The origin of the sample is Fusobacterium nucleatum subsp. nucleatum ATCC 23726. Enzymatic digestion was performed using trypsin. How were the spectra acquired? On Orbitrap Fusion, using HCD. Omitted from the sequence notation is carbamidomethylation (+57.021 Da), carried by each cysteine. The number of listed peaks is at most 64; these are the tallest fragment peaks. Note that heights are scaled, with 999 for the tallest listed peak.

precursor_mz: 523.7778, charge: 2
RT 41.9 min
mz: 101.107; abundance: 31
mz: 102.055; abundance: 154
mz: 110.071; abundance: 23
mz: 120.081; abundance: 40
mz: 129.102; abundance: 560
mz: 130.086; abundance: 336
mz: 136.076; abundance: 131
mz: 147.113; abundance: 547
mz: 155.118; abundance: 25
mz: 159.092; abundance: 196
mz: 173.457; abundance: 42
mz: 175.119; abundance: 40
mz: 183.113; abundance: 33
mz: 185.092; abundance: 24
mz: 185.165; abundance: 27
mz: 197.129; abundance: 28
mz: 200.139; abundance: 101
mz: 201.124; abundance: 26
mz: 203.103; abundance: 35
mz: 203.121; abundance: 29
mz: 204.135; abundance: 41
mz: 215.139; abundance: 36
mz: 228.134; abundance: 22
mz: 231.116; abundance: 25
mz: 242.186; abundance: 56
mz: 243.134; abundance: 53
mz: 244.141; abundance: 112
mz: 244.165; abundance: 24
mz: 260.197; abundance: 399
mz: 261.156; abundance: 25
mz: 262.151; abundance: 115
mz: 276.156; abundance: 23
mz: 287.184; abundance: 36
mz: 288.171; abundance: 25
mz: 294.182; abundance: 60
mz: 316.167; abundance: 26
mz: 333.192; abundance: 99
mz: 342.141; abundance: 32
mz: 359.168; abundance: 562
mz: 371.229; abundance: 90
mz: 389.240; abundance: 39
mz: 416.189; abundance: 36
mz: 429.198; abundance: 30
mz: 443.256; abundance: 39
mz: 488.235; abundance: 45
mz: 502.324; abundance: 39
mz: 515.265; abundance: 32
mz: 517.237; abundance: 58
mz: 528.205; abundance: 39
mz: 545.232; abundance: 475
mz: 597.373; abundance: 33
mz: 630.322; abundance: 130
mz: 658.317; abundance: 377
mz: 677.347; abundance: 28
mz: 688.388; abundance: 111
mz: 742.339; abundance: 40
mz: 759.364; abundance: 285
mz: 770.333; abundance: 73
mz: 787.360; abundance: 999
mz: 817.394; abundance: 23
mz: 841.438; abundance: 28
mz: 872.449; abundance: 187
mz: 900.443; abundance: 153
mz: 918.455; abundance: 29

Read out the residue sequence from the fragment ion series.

Taking the precursor at m/z 523.7778 with its charge of 2+, we get a neutral mass of 1045.541 Da.

y series read C-terminus first; origin at water plus a proton (19.018):
y1 147.113: +128.095 = K
y2 260.197: +113.084 = L/I
y3 389.240: +129.043 = E
y4 502.324: +113.084 = L/I
y(n) 688.388: +186.064 = a gap that could be W, or A + D, or E + G
Gap between the last y ion and the whole peptide (MH+): 358.16 = residues left unassigned

b-ion series, N-terminus onward, starting at 1.007 (a proton):
b2 244.141: +243.134 = a gap that could be D + K, or R + S
b3 359.168: +115.027 = a gap consistent with D
b4 416.189: +57.021 = G
b5 545.232: +129.043 = E
b6 658.317: +113.085 = L/I
b7 787.360: +129.043 = E
b8 900.443: +113.083 = L/I
Delta mass, final b ion to full peptide (MH+ minus water): 128.09 = K

Sequence with mass gaps: <243.134><115.027>GELELK. L = Leu or Ile.

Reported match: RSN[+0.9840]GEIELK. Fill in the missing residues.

RS accounts for the 243.134 gap (calc. 243.133).
N[+0.9840] accounts for the 115.027 gap (calc. 115.027).
Its calculated mass is 1045.540 Da, and the precursor gives 1045.541.

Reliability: 99%
Annotated peaks:
- 787.360: b7
- 359.168: b3
- 129.102: y1-H2O
- 147.113: y1
- 545.232: b5
- 260.197: y2
- 658.317: b6
- 130.086: y1-NH3
- 759.364: a7
- 872.449: a8
- 102.055: imm(E)
- 900.443: b8
- 630.322: a6
- 244.141: b2
- 688.388: y6
- 371.229: y3-H2O
- 770.333: b7-NH3
- 517.237: a5
- 242.186: y2-H2O
- 243.134: int. EI
- 528.205: b5-NH3
- 502.324: y4
- 389.240: y3
- 215.139: int. EI-CO
- 416.189: b4
- 515.265: parent-NH3++
- 342.141: b3-NH3
- 101.107: imm(K)
- 429.198: int. GEIE